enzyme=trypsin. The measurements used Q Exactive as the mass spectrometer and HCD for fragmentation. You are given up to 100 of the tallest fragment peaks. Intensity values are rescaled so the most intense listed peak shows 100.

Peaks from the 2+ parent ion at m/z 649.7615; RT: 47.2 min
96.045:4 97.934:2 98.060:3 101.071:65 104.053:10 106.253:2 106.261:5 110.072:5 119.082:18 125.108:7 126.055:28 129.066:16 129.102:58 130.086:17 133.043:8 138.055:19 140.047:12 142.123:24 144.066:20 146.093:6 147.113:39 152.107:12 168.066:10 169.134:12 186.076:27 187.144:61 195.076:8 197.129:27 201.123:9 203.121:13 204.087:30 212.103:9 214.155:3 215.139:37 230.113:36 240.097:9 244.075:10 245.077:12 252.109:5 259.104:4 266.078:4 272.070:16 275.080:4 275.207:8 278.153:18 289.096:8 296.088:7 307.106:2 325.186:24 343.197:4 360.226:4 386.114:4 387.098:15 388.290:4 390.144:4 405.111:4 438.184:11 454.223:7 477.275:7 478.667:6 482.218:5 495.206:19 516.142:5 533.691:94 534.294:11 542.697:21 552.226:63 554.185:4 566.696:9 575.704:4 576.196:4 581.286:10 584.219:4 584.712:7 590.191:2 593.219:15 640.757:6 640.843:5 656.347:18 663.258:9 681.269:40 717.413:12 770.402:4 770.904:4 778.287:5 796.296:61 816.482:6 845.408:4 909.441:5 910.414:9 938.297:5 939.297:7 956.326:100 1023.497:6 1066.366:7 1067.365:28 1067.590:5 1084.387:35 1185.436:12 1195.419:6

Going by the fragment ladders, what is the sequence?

Precursor m/z 649.7615 at 2+ works out to 1297.508 Da neutral mass.

y series (read from the C-terminus; start 19.018, water plus a proton):
y1 147.113: +128.095 = K
y2 278.153: +131.040 = M
y3 438.184: +160.031 = C(+57.02)
y4 495.206: +57.022 = G
y5 552.226: +57.020 = G
y6 681.269: +129.043 = E
y7 796.296: +115.027 = D
y8 956.326: +160.030 = C(+57.02)
y9 1084.387: +128.061 = Q
y10 1185.436: +101.049 = T
Beyond the last y ion, up to the whole peptide (MH+): 113.08 = L/I

b-ion series, N-terminus onward, starting at 1.007 (a proton):
b2 215.139: +214.132 = maybe L/I + T; order not shown
b3 343.197: +128.058 = Q

The peptide matched here is LTQC(cam)DEGGC(cam)MK; its mass is calculated as 1297.510 Da. The steps do not tell L from I, so the letters chosen there are not shown by the ladders.

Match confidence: 0.99
Explained peaks: {"y1+": 147.113, "y2+": 278.153, "y3+": 438.184, "y4+": 495.206, "y5+": 552.226, "y6+": 681.269, "y7+": 796.296, "y8+": 956.326, "y8++": 478.667, "y9+": 1084.387, "y9++": 542.697, "y10+": 1185.436, "y10++": 593.219, "b2+": 215.139, "b3+": 343.197, "y1-H2O+": 129.102, "y1-NH3+": 130.086, "y6-H2O+": 663.258, "y7-H2O+": 778.287, "y8-NH3+": 939.297, "y9-H2O+": 1066.366, "y9-NH3+": 1067.365, "y9-H2O++": 533.691, "y10-H2O++": 584.219, "y10-NH3++": 584.712, "b2-H2O+": 197.129, "b3-H2O+": 325.186, "a2+": 187.144, "parent-H2O++": 640.757, "int. TQ-H2O": 212.103, "int. TQ": 230.113, "int. DE": 245.077, "int. GGC(cam)": 275.080, "int. QC(cam)": 289.096, "int. TQC(cam)": 390.144, "Imm-Q": 101.071, "Imm-M": 104.053, "Imm-C(cam)": 133.043}